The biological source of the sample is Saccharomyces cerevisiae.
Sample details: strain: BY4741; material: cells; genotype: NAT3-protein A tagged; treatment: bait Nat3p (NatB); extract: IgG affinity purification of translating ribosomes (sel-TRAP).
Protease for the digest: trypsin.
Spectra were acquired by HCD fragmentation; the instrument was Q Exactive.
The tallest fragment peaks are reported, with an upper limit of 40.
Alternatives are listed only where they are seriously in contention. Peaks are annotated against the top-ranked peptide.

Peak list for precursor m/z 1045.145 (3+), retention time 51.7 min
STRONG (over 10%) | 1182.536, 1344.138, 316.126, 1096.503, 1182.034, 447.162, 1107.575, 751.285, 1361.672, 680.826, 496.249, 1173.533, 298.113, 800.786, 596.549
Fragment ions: 680.83 (y12^2+), 1096.50 (y20^2+), 1182.03 (y22^2+), 1344.14 (y25^2+), 316.13 (b3), 447.16 (b4), 1173.53 (y22-17^2+), 298.11 (b3-18), 496.25 (internal PNIGN), 1182.54 (y22^2+ M+1)
Top hit: NSNMPNIGNPSSINMSDFGRPPNNSSQTR [toss-up, 60%]; else something unlisted [toss-up, 40%]
Neutral mass: 3132.413 Da